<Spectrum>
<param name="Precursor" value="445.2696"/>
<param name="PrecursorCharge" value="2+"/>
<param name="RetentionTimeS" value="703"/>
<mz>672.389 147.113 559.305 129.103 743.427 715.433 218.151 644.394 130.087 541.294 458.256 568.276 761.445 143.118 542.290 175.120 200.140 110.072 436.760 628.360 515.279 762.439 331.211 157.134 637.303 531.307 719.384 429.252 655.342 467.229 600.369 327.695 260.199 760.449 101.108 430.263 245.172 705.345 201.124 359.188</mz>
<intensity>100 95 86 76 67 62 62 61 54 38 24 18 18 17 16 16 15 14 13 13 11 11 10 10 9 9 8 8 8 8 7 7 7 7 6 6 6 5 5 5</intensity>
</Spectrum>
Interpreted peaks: [(147.113, "y(1)"), (218.151, "y(2)"), (359.188, "b(3)"), (458.256, "b(4)"), (559.305, "b(5)"), (672.389, "b(6)"), (743.427, "b(7)"), (129.103, "y(1)-H2O"), (130.087, "y(1)-NH3"), (200.140, "y(2)-H2O"), (201.124, "y(2)-NH3"), (541.294, "b(5)-H2O"), (327.695, "b(6)-H2O++"), (430.263, "a(4)"), (531.307, "a(5)"), (644.394, "a(6)"), (715.433, "a(7)"), (436.760, "p-NH3++"), (101.108, "imm(K)")]
Candidate: RMAVTLAK (0.99)
Mods: none | Intensity explained: 78% | Source protein: Phosphoheptose isomerase (gmhA, Q72AV1) | Residues: 37-44 | Observed mass: 888.525 Da

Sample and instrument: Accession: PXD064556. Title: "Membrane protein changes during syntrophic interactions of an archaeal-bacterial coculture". Organisms in this study: Nitratidesulfovibrio vulgaris str. Hildenborough and Methanococcus maripaludis S2. The sample: material: whole cells; medium: CCMA medium, anaerobic, 37 °C; time: stationary phase. Digestion was done with trypsin. Instrument used: Orbitrap Exploris 480. Fragmentation used: HCD.